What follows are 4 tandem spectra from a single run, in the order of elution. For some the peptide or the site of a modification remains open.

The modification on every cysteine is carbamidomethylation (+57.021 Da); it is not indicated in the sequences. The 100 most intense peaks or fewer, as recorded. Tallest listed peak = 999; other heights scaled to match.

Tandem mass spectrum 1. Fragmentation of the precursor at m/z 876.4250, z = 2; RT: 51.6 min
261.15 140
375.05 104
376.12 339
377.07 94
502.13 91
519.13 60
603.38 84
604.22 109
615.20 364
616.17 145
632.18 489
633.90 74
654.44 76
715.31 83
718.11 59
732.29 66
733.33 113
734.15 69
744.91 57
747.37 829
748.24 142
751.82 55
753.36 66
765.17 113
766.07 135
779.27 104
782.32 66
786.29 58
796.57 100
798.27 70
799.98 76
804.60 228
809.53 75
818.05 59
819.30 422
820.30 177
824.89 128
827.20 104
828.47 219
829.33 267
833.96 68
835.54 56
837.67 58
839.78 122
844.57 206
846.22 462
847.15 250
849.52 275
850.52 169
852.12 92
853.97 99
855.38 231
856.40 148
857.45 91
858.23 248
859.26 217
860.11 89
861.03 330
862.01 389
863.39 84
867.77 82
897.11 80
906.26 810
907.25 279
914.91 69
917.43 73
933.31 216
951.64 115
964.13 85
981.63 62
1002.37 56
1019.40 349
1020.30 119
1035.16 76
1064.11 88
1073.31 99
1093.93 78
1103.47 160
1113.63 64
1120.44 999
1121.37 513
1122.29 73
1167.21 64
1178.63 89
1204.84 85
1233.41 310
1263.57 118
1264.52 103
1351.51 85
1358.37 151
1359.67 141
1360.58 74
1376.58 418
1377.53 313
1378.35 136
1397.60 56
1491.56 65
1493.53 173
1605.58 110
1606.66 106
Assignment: SGNPYITLSSQDIN[+0.9840]NK (confidence 45%); or SGNPYITLSSQ[+0.9840]DINNK (confidence 45%); or SGNPYITLSSQDINN[+0.9840]K (confidence 5%)
Same sequence; the site is what is uncertain.
Fragment matches under the best match:
  261.15 y2
  376.12 y3
  377.07 y3 isotope
  502.13 b5-NH3
  519.13 b5
  604.22 y5
  615.20 b6-NH3
  616.17 b6-NH3 isotope
  632.18 b6
  715.31 b7-H2O or y6-NH3
  732.29 y6
  733.33 b7
  734.15 b7 isotope
  747.37 y13(2+)
  819.30 y7
  820.30 y7 isotope
  829.33 b8-NH3
  846.22 b8
  847.15 b8 isotope
  906.26 y8
  907.25 y8 isotope
  933.31 b9
  1019.40 y9
  1103.47 y10-NH3
  1120.44 y10
  1121.37 y10 isotope
  1233.41 y11
  1263.57 b12
  1264.52 b12 isotope
  1376.58 b13
  1377.53 b13 isotope
  1491.56 b14
  1493.53 y13
  1605.58 b15
  1606.66 b15 isotope

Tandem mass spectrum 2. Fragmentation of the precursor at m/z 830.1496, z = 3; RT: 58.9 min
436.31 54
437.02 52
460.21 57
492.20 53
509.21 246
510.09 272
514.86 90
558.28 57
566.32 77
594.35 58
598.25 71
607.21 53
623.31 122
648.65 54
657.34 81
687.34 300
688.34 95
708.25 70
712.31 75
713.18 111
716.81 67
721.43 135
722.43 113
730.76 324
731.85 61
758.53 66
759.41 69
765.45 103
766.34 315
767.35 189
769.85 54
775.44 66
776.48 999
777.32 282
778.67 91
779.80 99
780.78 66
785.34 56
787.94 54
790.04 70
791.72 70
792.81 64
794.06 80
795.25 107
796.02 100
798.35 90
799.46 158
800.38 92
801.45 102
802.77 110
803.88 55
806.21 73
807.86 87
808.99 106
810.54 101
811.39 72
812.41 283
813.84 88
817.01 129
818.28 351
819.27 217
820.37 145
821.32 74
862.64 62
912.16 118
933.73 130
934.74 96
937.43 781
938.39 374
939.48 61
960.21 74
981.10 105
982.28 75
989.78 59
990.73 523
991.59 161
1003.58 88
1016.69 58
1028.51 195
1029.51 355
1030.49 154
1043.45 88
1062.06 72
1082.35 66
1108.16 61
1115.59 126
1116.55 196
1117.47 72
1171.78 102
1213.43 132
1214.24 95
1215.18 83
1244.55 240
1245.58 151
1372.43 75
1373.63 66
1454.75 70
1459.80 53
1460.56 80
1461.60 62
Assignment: RPIPISTTAPPIQ[+0.9840]SPLPVIPHQK (confidence 95%)
Fragment matches:
  492.20 y4-NH3
  509.21 y4
  514.86 y9(2+)
  566.32 b11(2+)
  623.31 b12(2+) or y11(2+)
  687.34 b13(2+)
  721.43 y6
  730.76 b14(2+)
  765.45 b7
  776.48 y14(2+)
  779.80 b15(2+)
  801.45 y7-NH3
  812.41 y15(2+)
  818.28 y7
  819.27 y7 isotope
  862.64 y16(2+)
  937.43 b9
  938.39 b9 isotope
  990.73 b19(2+)
  1028.51 y9
  1115.59 y10
  1171.78 b22(2+)
  1244.55 y11 or b12
  1454.75 y13
  1460.56 b14
  1461.60 b14 isotope

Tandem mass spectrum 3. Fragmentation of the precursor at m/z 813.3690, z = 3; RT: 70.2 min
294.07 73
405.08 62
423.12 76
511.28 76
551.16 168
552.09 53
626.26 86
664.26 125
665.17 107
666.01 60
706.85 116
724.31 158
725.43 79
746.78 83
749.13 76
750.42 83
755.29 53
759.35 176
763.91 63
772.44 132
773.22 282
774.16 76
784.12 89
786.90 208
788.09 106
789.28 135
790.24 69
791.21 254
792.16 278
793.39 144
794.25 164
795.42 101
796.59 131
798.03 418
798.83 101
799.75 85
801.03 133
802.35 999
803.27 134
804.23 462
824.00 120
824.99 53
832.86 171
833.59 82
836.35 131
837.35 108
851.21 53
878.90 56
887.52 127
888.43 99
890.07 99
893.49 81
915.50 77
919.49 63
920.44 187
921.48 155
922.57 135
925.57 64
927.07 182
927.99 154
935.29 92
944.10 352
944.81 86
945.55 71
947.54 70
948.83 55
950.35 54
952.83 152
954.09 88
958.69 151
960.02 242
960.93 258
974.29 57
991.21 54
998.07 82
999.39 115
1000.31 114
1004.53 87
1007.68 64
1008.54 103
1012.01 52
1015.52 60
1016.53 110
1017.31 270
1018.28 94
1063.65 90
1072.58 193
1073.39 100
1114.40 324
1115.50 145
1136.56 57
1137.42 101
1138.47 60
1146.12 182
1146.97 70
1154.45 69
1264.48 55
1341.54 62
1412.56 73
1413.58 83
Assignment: AGAEGSSNVFSM[+15.9949]FDQTQIQEFK with an M+1 precursor (confidence 90%)
Fragment matches:
  294.07 y2
  405.08 y3-H2O
  423.12 y3
  511.28 y8(2+)
  551.16 y4
  552.09 y4 isotope
  664.26 y5
  755.29 b9-H2O
  759.35 y12(2+)
  763.91 b15-H2O(2+)
  773.22 b9
  774.16 b9 isotope
  792.16 y6
  832.86 y13(2+)
  887.52 b17(2+)
  893.49 y7
  920.44 b10
  944.10 b18(2+)
  1072.58 b20(2+)
  1136.56 y9
  1146.12 b21(2+) or y20-H2O(2+)
  1154.45 b12
  1412.56 y11-H2O

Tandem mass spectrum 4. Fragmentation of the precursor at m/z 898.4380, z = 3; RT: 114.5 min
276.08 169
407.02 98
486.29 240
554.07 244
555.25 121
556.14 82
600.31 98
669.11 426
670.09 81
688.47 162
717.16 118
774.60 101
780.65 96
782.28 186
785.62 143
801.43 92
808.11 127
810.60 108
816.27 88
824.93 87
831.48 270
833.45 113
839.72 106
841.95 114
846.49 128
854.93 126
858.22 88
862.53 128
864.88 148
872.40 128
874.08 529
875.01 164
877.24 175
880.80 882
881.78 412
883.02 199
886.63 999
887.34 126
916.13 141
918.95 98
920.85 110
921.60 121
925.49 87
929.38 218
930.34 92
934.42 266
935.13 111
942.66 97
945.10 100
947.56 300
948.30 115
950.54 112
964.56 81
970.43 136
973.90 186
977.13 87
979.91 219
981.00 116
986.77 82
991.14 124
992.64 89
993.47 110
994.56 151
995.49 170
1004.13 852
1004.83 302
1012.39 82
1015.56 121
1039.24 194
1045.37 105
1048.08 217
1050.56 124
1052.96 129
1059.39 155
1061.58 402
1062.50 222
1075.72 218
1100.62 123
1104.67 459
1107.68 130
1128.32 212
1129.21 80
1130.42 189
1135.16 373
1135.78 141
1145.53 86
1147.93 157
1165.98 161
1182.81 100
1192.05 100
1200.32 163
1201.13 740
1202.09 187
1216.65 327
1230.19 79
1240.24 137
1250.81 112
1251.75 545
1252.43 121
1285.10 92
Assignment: not identified

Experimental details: The protein sample was treated with trypsin for digestion. The data were collected using CID fragmentation. Fragments were measured at unit resolution, so match them within 0.5 m/z.